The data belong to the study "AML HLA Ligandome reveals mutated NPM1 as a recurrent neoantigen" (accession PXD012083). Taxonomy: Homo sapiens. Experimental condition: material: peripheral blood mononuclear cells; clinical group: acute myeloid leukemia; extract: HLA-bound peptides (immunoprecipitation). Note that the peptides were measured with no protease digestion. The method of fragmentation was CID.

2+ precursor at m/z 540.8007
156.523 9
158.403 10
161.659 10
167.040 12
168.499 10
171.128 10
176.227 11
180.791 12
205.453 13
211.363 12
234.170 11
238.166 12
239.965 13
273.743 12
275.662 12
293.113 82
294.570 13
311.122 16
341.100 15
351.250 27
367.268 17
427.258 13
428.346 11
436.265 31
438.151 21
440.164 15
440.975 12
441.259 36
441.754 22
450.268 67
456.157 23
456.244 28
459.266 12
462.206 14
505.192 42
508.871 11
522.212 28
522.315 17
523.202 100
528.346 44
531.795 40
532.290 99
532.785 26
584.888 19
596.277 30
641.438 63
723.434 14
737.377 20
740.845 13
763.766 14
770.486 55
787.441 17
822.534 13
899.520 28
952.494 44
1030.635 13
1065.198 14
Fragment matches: y2-H2O 293.113, y2 311.122, int AIIE 427.258, y3 440.164, b8-H2O^2 441.259, b8-NH3^2 441.754, b8^2 450.268, b5 528.346, p-H2O^2 531.795, p-NH3^2 532.290, b6 641.438, y6 737.377, b7 770.486, b8 899.520, y8 952.494
First choice: KSKAIIEEY [0.99]
Mods: none; Formula: C49H81N11O16; Theoretical neutral mass: 1079.5863 Da; Precursor mass error: +0.5 ppm; Explained intensity: 46%; Bonds covered: 6 of 8; From protein: Eukaryotic translation initiation factor 4 gamma 1 (EIF4G1, Q04637); Location: 1245-1253; Neutral mass: 1079.587 Da; Stretches of unproven order: S2-K3, A4-I5